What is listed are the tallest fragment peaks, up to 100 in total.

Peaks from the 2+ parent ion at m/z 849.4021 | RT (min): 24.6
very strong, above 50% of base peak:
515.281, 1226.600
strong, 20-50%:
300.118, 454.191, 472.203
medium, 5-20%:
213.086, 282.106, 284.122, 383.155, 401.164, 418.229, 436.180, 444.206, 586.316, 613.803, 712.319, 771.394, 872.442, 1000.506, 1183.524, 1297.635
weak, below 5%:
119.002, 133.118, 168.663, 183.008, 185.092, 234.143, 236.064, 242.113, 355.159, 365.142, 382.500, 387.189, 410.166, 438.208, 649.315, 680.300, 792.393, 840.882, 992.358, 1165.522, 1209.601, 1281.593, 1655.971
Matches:
1. PDSTAPEGATGQAPPSSK	near certain, 99%
Elemental formula: C70H112N20O29
Intensity explained: 87%
Cleavages seen: 11 of 17
From protein: CaM kinase-like vesicle-associated protein (CAMKV, Q8NCB2)
Species: Homo sapiens
Neutral mass: 1696.790 Da
Order taken from the database: P1-D2, P6-E7, G8-A9, G11-Q12, P15-S16, S17-K18
Labelled peaks:
| m/z | ion |
|---|---|
| 234.143 | y2 +SK |
| 418.229 | y4 +PS |
| 515.281 | y5 +P |
| 586.316 | y6 +A |
| 771.394 | y8 +GQ |
| 872.442 | y9 +T |
| 1000.506 | y11 +GA |
| 1226.600 | y13 +PE |
| 613.803 | y13++ |
| 1297.635 | y14 +A |
| 649.315 | y14++ |
| 213.086 | b2 +PD |
| 300.118 | b3 +S |
| 401.164 | b4 +T |
| 472.203 | b5 +A |
| 1183.524 | b13 |
| 282.106 | b3-H2O |
| 383.155 | b4-H2O |
| 454.191 | b5-H2O |
| 1165.522 | b13-H2O |
| 185.092 | a2 |
| 444.206 | a5 |
| 840.882 | precursor-NH3++ |
| 284.122 | int. PEG |
| 355.159 | int. APEG |

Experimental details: The sample originates from Homo sapiens. The peptide ions were fragmented by HCD.